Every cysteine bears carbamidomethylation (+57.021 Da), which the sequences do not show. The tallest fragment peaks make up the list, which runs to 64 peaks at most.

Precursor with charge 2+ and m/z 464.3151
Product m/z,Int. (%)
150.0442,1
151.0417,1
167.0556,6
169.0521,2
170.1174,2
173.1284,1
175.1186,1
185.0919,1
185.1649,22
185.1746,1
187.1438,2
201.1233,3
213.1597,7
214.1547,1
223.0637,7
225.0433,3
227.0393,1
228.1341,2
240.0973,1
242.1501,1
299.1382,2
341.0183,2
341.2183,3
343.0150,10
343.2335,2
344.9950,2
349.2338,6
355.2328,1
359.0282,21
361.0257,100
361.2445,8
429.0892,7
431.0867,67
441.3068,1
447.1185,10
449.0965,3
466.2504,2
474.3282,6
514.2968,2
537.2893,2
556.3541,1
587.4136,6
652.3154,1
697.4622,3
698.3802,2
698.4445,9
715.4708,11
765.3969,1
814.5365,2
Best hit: LVQLIK(hib)K (fairly confident, 85%)
Modified residues: hydroxyisobutyrylation on K6; Molecular formula: C44H82N10O11; Monoisotopic mass: 926.6165 Da; Share of listed intensity explained: 21%; Backbone bonds with an ion: 5 of 6; Residues the ladder does not order: K6-K7
Fragment annotation: 185.1649 (a2) | 213.1597 (b2) | 341.2183 (b3) | 343.2335 (y2-H2O) | 355.2328 (internal-QLI) | 361.2445 (y2) | 441.3068 (internal-LIK(hib)) | 474.3282 (y3) | 587.4136 (y4) | 698.4445 (y5-NH3) | 715.4708 (y5) | 814.5365 (y6)

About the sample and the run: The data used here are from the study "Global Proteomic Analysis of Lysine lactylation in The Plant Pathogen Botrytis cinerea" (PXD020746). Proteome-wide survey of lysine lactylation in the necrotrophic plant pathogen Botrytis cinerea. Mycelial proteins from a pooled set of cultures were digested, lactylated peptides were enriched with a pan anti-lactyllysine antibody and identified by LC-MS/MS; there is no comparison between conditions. Sample conditions: organism: Botrytis cinerea; strain: B05.10; material: mycelium; genotype: wild type; medium: YEPD; extract: anti-lactyllysine enriched tryptic peptides. Digest: trypsin. How were the spectra acquired? On Q Exactive HF, using HCD.